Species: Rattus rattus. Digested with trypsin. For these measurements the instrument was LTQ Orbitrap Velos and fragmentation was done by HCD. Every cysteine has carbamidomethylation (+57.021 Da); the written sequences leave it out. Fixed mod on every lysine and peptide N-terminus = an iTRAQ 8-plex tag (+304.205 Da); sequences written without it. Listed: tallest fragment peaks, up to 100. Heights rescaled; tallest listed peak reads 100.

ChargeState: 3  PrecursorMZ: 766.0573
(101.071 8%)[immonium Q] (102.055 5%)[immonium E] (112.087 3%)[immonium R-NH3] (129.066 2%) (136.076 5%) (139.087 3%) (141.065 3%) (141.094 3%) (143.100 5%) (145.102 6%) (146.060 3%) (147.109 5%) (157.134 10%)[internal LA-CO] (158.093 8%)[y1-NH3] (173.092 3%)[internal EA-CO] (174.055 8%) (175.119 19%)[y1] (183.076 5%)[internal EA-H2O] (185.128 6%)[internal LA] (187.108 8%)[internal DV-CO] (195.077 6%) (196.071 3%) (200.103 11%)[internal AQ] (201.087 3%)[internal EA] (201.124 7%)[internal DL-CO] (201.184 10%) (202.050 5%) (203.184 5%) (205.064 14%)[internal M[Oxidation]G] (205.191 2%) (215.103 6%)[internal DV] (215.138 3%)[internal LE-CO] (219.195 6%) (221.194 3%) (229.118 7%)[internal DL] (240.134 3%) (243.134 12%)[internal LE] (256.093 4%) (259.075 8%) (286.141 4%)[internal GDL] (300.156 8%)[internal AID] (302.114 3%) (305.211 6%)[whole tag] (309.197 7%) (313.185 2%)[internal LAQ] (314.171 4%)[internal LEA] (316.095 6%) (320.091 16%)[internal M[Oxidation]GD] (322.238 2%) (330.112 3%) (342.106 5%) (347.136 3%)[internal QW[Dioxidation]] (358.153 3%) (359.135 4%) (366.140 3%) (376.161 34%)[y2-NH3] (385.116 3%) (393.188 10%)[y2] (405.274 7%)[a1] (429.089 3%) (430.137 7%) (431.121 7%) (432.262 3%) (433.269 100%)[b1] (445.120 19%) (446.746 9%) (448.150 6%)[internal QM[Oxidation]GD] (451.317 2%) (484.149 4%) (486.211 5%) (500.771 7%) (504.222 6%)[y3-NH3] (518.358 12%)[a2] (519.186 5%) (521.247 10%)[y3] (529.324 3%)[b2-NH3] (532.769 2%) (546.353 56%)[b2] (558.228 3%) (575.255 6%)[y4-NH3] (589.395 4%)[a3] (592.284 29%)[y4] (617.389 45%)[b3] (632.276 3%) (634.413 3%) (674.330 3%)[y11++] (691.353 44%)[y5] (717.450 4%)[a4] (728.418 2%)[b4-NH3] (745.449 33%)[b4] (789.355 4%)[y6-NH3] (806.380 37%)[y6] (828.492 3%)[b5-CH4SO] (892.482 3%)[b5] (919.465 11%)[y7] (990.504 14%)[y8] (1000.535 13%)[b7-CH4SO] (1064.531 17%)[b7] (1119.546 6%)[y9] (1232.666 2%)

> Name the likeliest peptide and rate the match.
QLAQM[Oxidation]GDLEAIDVAQW[Dioxidation]R, 90%

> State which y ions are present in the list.
y1, y2, y3, y4, y5, y6, y7, y8, y9 and y11.

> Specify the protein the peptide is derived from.
ADP-ribosylhydrolase ARH1 (Adprh, Q02589, Rattus norvegicus), residues 41 to 57.

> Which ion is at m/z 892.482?
The ion b5 gives the peak at m/z 892.482; it corresponds to the first 5 residues (QLAQM), charge 1+.

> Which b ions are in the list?
b1, b2, b3, b4, b5 and b7.